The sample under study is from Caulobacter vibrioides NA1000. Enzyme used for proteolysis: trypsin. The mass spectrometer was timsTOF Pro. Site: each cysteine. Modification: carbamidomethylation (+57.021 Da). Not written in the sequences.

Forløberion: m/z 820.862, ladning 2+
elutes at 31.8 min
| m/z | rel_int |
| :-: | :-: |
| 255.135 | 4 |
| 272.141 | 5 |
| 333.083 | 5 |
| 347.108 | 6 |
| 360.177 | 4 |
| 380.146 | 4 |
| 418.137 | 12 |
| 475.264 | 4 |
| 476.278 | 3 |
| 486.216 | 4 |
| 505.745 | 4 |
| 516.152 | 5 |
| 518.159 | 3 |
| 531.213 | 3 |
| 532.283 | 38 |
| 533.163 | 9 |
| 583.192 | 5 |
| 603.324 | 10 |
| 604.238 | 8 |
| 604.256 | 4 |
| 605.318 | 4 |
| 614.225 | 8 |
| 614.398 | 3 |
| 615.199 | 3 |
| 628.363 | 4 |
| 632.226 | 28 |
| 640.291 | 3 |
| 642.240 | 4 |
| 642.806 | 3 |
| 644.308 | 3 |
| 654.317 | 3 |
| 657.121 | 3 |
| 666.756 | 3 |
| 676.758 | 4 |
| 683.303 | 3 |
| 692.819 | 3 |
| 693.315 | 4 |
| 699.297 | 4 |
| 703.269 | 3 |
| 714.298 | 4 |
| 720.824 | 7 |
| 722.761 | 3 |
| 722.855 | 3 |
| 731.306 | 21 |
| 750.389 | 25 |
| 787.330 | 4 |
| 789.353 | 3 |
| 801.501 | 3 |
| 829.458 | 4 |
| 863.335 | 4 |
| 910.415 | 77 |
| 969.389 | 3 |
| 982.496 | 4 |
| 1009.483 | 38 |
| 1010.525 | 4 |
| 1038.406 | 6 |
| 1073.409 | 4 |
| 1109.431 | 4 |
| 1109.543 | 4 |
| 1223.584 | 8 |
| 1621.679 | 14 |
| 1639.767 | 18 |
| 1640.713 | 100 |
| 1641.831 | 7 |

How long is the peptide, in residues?
Residue count: 15.

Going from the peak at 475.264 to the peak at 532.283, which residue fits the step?
The separation is 57.019, consistent with glycine (G) at residue mass 57.021.

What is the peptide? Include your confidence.
AEGCDVVCFAGNVSR (99%)

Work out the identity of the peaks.
1640.713 → p
910.415 → y8
1009.483 → y9
532.283 → y5
632.226 → b6
750.389 → y7
731.306 → b7
418.137 → b4
603.324 → y6
533.163 → b5
604.238 → a6
1223.584 → y11
614.225 → b6-H2O
720.824 → y13²⁺
1038.406 → b9
333.083 → GCD internal
1109.431 → b10
475.264 → y4
683.303 → y12-H2O²⁺

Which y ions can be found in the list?
y4, y5, y6, y7, y8, y9, y11 and y13.

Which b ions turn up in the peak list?
b4, b5, b6, b7, b9 and b10.

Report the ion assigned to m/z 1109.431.
The peak at m/z 1109.431 comes from b10, that is, the first 10 residues (AEGCDVVCFA), charge 1+.